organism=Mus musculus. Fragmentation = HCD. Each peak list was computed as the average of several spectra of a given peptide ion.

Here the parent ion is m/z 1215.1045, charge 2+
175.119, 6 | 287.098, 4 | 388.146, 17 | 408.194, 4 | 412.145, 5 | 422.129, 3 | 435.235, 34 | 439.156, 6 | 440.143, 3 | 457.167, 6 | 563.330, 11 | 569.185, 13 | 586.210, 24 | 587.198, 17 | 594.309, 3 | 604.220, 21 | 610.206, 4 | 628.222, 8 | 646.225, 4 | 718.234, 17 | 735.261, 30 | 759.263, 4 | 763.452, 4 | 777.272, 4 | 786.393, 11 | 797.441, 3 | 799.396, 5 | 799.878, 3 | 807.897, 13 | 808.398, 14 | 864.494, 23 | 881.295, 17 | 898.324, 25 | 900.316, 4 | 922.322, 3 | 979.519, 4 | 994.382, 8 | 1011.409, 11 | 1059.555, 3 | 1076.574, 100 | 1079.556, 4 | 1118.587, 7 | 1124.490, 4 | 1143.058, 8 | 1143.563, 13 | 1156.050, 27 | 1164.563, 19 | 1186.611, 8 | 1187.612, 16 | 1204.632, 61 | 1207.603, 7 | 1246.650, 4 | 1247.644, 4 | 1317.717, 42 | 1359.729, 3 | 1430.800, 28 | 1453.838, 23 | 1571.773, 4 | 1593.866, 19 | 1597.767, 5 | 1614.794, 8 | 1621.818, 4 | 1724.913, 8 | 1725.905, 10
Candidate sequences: {"KGGETSEM(+15.99)YLIQPDTSIKPYR": 0.99}
PTMs: oxidation on M8
Formula: C106H169N27O36S
From protein: Fibrinogen beta chain (Fgb, Q8K0E8)
Annotated peaks:
ion	m/z
y1	175.119
y3	435.235
EM(+15.99)Y internal	440.143
y4	563.330
y10-17^2+	594.309
y6	763.452
y13^2+	797.441
y7	864.494
y8	979.519
y9-17	1059.555
y9	1076.574
y10-18	1186.611
y10-17	1187.612
y10	1204.632
y11	1317.717
y12	1430.800
y13	1593.866